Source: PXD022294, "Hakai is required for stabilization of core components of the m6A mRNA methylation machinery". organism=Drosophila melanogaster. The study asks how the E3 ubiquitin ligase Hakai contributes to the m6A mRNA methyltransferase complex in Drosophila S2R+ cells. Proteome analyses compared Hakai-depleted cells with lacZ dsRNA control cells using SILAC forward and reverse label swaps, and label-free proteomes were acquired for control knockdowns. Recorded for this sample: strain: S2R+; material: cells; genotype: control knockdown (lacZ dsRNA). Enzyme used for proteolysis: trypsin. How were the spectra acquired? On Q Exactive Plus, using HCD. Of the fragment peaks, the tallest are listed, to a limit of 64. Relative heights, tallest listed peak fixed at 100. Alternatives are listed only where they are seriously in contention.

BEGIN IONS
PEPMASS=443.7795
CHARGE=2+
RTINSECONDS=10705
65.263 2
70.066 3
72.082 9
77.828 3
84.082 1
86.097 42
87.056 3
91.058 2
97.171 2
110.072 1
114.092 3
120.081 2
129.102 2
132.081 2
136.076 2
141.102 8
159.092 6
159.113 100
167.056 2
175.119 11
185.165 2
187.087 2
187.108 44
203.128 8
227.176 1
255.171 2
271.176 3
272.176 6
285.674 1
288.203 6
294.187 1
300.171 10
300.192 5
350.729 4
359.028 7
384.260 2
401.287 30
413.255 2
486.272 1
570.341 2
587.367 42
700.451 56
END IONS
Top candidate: SVLWLLR
ID confidence: confident
Cleavages seen: 5 of 6; Measured neutral mass: 885.544 Da; Residues the ladder does not order: S1-V2
Explained peaks:
  72.082 Imm-V
  86.097 Imm-L/I
  159.092 Imm-W
  159.113 a2
  175.119 y1
  187.108 b2
  227.176 LL internal
  271.176 y2-NH3
  272.176 LW-CO internal
  285.674 y4-NH3^2
  288.203 y2
  294.187 y4^2
  300.171 LW internal
  300.192 b3
  350.729 y5^2
  384.260 y3-NH3
  401.287 y3
  413.255 LWL internal
  486.272 b4
  570.341 y4-NH3
  587.367 y4
  700.451 y5